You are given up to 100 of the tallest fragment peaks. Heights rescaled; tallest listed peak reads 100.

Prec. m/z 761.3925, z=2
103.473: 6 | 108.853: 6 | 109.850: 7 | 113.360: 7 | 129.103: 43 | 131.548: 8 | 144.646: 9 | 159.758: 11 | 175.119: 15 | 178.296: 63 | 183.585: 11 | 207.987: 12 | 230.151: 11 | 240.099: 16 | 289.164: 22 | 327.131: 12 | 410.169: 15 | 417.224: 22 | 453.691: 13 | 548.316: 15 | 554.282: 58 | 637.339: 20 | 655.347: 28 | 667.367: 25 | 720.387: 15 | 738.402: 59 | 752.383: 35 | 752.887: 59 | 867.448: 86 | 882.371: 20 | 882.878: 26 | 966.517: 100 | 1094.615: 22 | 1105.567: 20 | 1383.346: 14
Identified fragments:
175.119	y1
230.151	int(TK)
240.099	b2
289.164	y2
327.131	b3
410.169	b4-18
417.224	y3
554.282	y4
637.339	b6-18
655.347	b6
667.367	y5
738.402	y6
752.383	p-18^2
752.887	p-17^2
867.448	y7
966.517	y8
1094.615	y9
1105.567	b10
Candidates:
1. [-17.0265]-QQSTKVEALHQNR | 99%
Mods: cyclisation to pyroglutamate on the N-terminus
Formula: C63H104N22O22
Calculated mass: 1520.7696 Da
Mass error: +0.6 ppm
Matched intensity: 69%
Cleavages seen: 11 of 12
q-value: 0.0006
Species: Homo sapiens
Residues the ladder does not order: Q1-Q2

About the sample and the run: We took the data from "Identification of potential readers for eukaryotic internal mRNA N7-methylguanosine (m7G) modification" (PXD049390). The biological source of the sample is Homo sapiens. Digestion was done with trypsin. MS used: Orbitrap Fusion Lumos.